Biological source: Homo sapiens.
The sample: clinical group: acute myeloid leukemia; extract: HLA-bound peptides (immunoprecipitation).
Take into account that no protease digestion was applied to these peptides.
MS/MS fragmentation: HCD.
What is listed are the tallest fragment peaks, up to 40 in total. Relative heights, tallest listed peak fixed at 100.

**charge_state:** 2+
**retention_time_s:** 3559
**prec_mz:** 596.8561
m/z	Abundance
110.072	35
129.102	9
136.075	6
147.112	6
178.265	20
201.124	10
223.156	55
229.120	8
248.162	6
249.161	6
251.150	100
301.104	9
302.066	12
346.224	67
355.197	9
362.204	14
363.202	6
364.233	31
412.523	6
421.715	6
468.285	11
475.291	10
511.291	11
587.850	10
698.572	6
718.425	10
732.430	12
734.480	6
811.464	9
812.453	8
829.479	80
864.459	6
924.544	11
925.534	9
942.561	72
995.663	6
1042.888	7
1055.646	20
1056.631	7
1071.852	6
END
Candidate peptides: {"HLLPSGIINTK": "99%"}
Modifications: none
Monoisotopic mass: 1191.6976 Da
Error: +0.1 ppm
Explained intensity: 81%
Backbone bonds with an ion: 8 of 10
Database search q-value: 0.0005
Taxon: Homo sapiens
Peaks accounted for:
y1	147.112
y2	248.162
y3	362.204
y4	475.291
y7	732.430
y8	829.479
y9	942.561
y10	1055.646
b2	251.150
b3	364.233
b7	718.425
y1-H2O	129.102
y8-H2O	811.464
y8-NH3	812.453
y9-H2O	924.544
y9-NH3	925.534
b3-H2O	346.224
a2	223.156
precursor-H2O++	587.850
internal LPSG	355.197
internal PSGII	468.285
immonium H	110.072